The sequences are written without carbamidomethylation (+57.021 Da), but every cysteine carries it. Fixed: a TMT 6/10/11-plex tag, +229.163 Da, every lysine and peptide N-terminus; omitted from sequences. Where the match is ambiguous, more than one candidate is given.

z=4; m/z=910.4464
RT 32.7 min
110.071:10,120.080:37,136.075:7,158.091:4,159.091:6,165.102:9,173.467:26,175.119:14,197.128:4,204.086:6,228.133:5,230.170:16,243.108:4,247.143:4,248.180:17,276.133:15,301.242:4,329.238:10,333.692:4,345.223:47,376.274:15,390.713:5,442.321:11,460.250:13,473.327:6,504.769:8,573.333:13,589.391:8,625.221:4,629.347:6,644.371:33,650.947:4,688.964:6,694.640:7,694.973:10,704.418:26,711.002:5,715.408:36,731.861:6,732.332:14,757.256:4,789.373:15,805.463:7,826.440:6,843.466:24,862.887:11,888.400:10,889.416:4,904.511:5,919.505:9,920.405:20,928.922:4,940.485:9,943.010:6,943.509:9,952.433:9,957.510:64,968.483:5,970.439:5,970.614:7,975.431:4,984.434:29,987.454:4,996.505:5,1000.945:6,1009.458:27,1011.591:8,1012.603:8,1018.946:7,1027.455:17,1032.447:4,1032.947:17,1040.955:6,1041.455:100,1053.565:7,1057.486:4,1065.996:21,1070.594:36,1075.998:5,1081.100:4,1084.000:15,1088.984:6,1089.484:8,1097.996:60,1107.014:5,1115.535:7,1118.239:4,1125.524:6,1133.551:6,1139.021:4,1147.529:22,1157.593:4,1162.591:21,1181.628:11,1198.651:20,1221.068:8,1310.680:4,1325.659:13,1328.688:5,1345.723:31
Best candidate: VIFDTNNEYHDM(ox)DQNLVFQLNQAAIDGIR
Estimated confidence: 99%
Next best: none in contention
Chemical formula: C156[13C]4H245N42[15N]O52S
Monoisotopic mass: 3637.7674 Da
Precursor mass error: -3.0 ppm
Matched intensity: 69%
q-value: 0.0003
Observed mass: 3637.756 Da
Fragment annotation: 110.071 [Imm-H], 120.080 [Imm-F], 136.075 [Imm-Y], 158.091 [y1-NH3], 175.119 [y1], 228.133 [int(NL)], 230.170 [tag ion], 243.108 [int(QN)], 247.143 [int(VF)], 276.133 [int(FQ)], 301.242 [a1], 329.238 [b1], 345.223 [y3], 442.321 [b2], 460.250 [y4], 573.333 [y5], 589.391 [b3], 644.371 [y6], 704.418 [b4], 715.408 [y7], 731.861 [b10 2+], 789.373 [b11 2+], 805.463 [b5], 826.440 [y8-NH3], 843.466 [y8], 862.887 [b12 2+], 919.505 [b6], 920.405 [b13 2+], 940.485 [y9-NH3], 957.510 [y9], 975.431 [b14-H2O 2+], 984.434 [b14 2+], 1032.447 [b15-H2O 2+], 1032.947 [b15-NH3 2+], 1041.455 [b15 2+], 1053.565 [y10-NH3], 1070.594 [y10], 1088.984 [b16-H2O 2+], 1089.484 [b16-NH3 2+], 1097.996 [b16 2+], 1139.021 [b17-NH3 2+], 1147.529 [b17 2+], 1162.591 [b8], 1181.628 [y11-NH3], 1198.651 [y11], 1221.068 [b18 2+], 1325.659 [b9], 1328.688 [y12-NH3], 1345.723 [y12]

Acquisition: Biological source: Thermochaetoides thermophila. Recorded for this sample: strain: CGMCC 3.17990; material: mycelium; medium: CCM medium; time: 3 days growth; temperature: 30, 50 and 55 °C mixed in one TMT set; fraction: 17. The proteins underwent trypsin digestion. Setup: Q Exactive Plus, HCD.